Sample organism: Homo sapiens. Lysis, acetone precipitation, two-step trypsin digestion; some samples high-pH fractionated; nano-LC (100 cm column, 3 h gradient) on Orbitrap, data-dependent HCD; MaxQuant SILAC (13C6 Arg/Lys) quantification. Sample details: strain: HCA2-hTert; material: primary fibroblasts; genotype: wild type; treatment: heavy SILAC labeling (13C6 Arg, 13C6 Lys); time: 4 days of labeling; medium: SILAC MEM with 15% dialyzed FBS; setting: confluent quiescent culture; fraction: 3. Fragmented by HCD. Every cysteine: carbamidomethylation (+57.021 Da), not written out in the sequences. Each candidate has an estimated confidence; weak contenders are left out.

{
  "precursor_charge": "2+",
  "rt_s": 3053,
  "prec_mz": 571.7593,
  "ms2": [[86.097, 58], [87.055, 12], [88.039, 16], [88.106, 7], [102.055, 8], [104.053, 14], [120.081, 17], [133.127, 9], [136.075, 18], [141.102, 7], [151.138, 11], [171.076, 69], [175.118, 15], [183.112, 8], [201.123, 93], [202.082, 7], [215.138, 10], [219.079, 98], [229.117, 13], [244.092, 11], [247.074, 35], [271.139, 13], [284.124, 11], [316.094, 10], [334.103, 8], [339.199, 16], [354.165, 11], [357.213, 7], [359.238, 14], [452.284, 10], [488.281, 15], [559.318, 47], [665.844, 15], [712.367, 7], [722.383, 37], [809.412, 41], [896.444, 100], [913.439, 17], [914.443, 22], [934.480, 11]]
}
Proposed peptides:
* DMSSYAEALR [very high, 99%]
Modified residues: none; Molecular formula: C47H75N13O18S; Theoretical neutral mass: 1141.5074 Da; Precursor error: -2.9 ppm; Bonds covered: 7 of 9
Fragment annotation:
imm L/I 86.097
a1 88.039
imm E 102.055
imm M 104.053
imm Y 136.075
y1 175.118
a2 219.079
b2 247.074
b3-H2O 316.094
b3 334.103
y3 359.238
y4 488.281
y5 559.318
y6 722.383
y7 809.412
y8 896.444